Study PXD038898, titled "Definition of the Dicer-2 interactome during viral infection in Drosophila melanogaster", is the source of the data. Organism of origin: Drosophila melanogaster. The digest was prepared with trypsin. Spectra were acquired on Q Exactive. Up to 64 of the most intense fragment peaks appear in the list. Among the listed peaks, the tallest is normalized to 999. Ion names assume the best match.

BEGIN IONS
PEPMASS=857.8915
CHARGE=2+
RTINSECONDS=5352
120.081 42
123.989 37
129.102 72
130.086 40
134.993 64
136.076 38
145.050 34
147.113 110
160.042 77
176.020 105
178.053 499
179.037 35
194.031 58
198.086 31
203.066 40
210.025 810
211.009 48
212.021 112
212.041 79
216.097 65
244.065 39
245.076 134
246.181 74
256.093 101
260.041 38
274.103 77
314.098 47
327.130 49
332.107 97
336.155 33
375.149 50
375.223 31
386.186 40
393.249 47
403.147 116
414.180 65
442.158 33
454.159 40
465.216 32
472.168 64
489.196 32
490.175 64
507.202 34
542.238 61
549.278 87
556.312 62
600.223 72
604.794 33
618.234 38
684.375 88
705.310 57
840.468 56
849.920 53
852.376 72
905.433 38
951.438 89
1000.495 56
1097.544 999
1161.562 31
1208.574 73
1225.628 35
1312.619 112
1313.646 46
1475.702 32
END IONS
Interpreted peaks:
- y1, 147.113
- y2, 246.181
- y3, 393.249
- y4, 556.312
- y5, 684.375
- y7, 840.468
- y8, 1000.495
- y9, 1097.544
- y9++, 549.278
- y10, 1225.628
- y11, 1312.619
- b3, 274.103
- b4, 403.147
- b5, 490.175
- b6, 618.234
- y1-H2O, 129.102
- y1-NH3, 130.086
- y10-NH3, 1208.574
- y10-NH3++, 604.794
- b3-H2O, 256.093
- b5-H2O, 472.168
- b6-H2O, 600.223
- a4, 375.149
- int SQ-H2O, 198.086
- int SD, 203.066
- int SQ, 216.097
- int DE, 245.076
- int SDE-H2O, 314.098
- int SDE, 332.107
- int PC[Carbamidomethyl]GV, 414.180
- int PC[Carbamidomethyl]GVQ, 542.238
- F immonium, 120.081
- Y immonium, 136.076
Sequence: ASDESQPC[Carbamidomethyl]GVQYFVK, high
Modifications: carbamidomethylation on C8 | Chemical formula: C74H111N19O26S | Error: +0.9 ppm | Species: Drosophila melanogaster